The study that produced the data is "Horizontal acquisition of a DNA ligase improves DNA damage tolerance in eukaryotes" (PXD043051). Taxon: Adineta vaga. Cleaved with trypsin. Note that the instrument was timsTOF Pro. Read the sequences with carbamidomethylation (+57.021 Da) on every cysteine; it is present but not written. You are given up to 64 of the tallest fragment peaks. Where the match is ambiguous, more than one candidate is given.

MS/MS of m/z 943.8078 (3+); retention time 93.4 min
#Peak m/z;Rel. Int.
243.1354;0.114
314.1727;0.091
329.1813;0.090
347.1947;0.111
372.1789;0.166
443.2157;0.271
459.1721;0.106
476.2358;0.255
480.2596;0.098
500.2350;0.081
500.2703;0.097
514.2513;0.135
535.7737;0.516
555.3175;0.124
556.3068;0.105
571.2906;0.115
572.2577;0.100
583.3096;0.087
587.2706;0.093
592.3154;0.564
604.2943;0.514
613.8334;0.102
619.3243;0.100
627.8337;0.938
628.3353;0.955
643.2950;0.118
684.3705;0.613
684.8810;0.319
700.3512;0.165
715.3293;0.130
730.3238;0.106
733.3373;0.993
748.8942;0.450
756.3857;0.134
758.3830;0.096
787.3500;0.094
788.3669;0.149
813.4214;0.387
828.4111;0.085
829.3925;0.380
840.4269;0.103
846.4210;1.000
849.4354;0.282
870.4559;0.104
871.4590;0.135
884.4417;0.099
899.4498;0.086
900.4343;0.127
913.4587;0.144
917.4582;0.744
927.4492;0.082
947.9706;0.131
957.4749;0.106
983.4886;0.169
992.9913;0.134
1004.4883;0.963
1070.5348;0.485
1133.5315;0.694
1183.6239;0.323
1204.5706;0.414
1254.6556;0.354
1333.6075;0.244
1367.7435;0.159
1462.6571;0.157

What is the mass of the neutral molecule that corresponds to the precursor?
2828.402 Da. Working: subtract the proton mass 1.00728 from the m/z, then multiply by 3.

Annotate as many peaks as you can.
347.1947  y3
476.2358  y4
604.2943  y5
733.3373  y6
846.4210  y7
917.4582  y8
1004.4883  y9
1133.5315  y10
1204.5706  y11
1333.6075  y12
1462.6571  y13
788.3669  y14²⁺
314.1727  b3
443.2157  b4
700.3512  b6
829.3925  b7
1070.5348  b9
535.7737  b9²⁺
1183.6239  b10
592.3154  b10²⁺
1254.6556  b11
627.8337  b11²⁺
1367.7435  b12
684.3705  b12²⁺
748.8942  b13²⁺
813.4214  b14²⁺
913.4587  b16²⁺
329.1813  y3-H2O
587.2706  y5-NH3
715.3293  y6-H2O
828.4111  y7-H2O
899.4498  y8-H2O
900.4343  y8-NH3
583.3096  b10-H2O²⁺
619.3243  b11-NH3²⁺
840.4269  b15-NH3²⁺
947.9706  b17-H2O²⁺
983.4886  b18-H2O²⁺
243.1354  EL internal
372.1789  ELE internal
459.1721  EEAE internal
500.2350  EEIQ internal
500.2703  ELEK internal
628.3353  b11²⁺ iso1

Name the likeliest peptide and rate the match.
#1 AELEKEEIQLALEEAESALEQEEAK (confidence 99%)

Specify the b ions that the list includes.
b3, b4, b6, b7, b9, b10, b11, b12, b13, b14 and b16.

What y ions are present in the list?
y3, y4, y5, y6, y7, y8, y9, y10, y11, y12, y13 and y14.

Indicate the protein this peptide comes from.
Myosin heavy chain (EDS130_LOCUS32064, A0A815FLX4, Adineta ricciae), residues 1532 to 1556 (other genes whose proteins hold it: 2).

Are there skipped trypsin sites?
1 missed: after K5.